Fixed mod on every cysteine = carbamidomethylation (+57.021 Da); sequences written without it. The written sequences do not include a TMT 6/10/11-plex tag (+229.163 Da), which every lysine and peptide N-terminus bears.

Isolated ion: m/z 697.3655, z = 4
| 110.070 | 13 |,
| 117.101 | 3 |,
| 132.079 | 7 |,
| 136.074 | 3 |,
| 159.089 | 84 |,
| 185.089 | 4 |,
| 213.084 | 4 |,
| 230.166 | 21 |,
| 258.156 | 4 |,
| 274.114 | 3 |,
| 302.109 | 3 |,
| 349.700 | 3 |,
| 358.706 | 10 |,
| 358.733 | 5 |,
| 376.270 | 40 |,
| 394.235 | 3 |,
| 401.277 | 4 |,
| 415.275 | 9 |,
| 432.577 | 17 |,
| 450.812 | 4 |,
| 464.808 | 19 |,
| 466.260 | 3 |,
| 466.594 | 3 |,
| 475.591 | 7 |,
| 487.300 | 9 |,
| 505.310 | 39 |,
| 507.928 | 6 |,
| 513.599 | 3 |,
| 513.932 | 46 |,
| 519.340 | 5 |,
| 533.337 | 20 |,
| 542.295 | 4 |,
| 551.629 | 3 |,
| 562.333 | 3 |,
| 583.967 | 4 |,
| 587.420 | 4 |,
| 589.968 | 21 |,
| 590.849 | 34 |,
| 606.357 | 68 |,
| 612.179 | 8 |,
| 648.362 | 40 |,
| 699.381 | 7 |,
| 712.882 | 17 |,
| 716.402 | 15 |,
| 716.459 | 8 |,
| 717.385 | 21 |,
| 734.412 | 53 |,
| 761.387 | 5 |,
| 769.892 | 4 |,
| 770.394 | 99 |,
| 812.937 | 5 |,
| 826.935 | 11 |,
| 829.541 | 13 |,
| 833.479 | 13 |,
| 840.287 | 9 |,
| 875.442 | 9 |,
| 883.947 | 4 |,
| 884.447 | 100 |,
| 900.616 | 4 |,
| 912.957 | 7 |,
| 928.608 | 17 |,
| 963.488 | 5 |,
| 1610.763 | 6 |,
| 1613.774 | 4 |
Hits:
#1 KELVHDDEDIDWVQTEK - confident, 99%
Modified residues: only the fixed ones
Formula: C115[13C]12H199N26[15N]3O40
Error: -14.8 ppm
Cleavages seen: 16 of 16
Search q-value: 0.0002
Protein match: Protein kinase C zeta type (Prkcz, Q02956)
Position in protein: 285-301
Species: Mus musculus
Neutral mass: 2785.433 Da
Stretches of unproven order: none
Fragment ions: 110.070 [H immonium], 159.089 [W immonium], 230.166 [whole tag], 274.114 [int. DW-CO], 302.109 [int. DW], 358.706 [y4-H2O^2+], 358.733 [b2^2+], 376.270 [y1], 394.235 [b6^3+], 415.275 [b3^2+], 432.577 [b7^3+], 464.808 [b4^2+], 475.591 [b8^3+], 487.300 [y2-H2O], 505.310 [y2], 513.932 [b9^3+], 533.337 [b5^2+], 551.629 [b10^3+], 587.420 [b1], 589.968 [b11^3+], 590.849 [b6^2+], 606.357 [y3], 648.362 [b7^2+], 712.882 [b8^2+], 716.402 [y4-H2O], 716.459 [b2], 717.385 [y4-NH3], 734.412 [y4], 761.387 [b15^3+], 770.394 [b9^2+], 826.935 [b10^2+], 829.541 [b3], 833.479 [y5], 875.442 [b11-H2O^2+], 884.447 [b11^2+], 900.616 [a4], 928.608 [b4]

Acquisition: The sample is from Mus musculus. Sample conditions: run type: fraction series; material: striatum; mixed conditions: vehicle + L-dopa and sitagliptin + L-dopa; fraction: fraction 09. The proteins underwent trypsin digestion. Which instrument and fragmentation? Orbitrap Exploris 240 and HCD.